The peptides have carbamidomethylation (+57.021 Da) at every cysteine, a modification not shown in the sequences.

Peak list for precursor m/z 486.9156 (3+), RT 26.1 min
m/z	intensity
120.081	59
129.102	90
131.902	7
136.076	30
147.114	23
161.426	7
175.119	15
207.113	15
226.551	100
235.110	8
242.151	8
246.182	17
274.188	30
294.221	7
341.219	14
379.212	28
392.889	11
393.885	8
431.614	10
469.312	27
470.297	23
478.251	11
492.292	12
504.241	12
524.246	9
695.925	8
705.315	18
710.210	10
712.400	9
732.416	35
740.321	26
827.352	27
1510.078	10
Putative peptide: LQHIYVSNDDVR (almost certain)
Precursor mass error: -0.9 ppm | Explained intensity: 23% | Bond coverage: 7 of 11 | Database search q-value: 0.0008 | Precursor neutral mass: 1457.725 Da
Peaks accounted for: 274.19 -> y2 | 136.08 -> immonium Y | 379.21 -> b3 | 705.32 -> y6 | 175.12 -> y1 | 504.24 -> y4 | 492.29 -> b4 | 478.25 -> b8^2+ | 242.15 -> b2

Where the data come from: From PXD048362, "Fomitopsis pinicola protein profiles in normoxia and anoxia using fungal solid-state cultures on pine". The sample analysed here came from Fomitopsis pinicola. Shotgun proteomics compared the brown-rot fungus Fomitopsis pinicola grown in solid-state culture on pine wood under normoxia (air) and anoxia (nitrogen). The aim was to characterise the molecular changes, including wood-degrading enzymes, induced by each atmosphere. Peptides were produced with trypsin as the protease. The spectra were recorded on Orbitrap Exploris 480.